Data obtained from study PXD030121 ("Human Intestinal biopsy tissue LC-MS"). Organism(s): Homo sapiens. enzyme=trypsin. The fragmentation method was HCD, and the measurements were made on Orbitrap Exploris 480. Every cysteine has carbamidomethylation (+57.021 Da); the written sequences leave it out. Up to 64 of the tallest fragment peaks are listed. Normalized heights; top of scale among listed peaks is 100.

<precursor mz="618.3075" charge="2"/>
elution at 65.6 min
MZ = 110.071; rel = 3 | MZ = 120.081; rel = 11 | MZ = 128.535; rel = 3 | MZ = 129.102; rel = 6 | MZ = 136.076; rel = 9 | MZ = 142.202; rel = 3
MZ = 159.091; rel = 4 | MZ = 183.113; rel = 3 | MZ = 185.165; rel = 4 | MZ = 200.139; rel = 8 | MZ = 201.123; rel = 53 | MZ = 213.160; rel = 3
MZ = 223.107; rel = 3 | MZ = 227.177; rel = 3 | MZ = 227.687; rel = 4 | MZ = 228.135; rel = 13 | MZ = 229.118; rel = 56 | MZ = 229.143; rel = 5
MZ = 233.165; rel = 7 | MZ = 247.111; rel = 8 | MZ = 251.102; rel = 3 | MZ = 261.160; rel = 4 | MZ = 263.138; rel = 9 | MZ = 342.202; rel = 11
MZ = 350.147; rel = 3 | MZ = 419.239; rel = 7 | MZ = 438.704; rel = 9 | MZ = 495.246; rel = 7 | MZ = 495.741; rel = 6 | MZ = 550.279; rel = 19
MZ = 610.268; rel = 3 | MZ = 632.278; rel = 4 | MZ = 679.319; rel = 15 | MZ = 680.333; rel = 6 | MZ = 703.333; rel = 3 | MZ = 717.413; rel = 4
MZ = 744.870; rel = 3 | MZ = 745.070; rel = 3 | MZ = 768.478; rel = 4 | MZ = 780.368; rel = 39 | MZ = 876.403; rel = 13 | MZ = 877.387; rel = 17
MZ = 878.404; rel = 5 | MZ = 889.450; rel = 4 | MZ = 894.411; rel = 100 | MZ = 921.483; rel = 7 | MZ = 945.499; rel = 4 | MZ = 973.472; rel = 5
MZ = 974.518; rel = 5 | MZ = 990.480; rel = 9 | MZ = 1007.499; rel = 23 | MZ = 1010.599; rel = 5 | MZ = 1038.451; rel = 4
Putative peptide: DLINTEMRPF - very strong
PTMs: none
Monoisotopic mass: 1234.6016 Da
Share of listed intensity explained: 73%
Bond coverage: 7 of 9
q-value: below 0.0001
Protein match: Schlafen family member 5 (SLFN5, Q08AF3)
Observed mass: 1234.600 Da
Residues whose order the peaks leave open: D1-L2, P9-F10
Assignments: y(2) = 263.138; y(3) = 419.239; y(4) = 550.279; y(5) = 679.319; y(6) = 780.368; y(7) = 894.411; y(8) = 1007.499; b(2) = 229.118; b(3) = 342.202; b(8) = 973.472; y(7)-H2O = 876.403; y(7)-NH3 = 877.387; y(7)-H2O²⁺ = 438.704; y(8)-H2O²⁺ = 495.246; y(8)-NH3²⁺ = 495.741; a(2) = 201.123; internal IN-CO = 200.139; internal IN = 228.135; F immonium = 120.081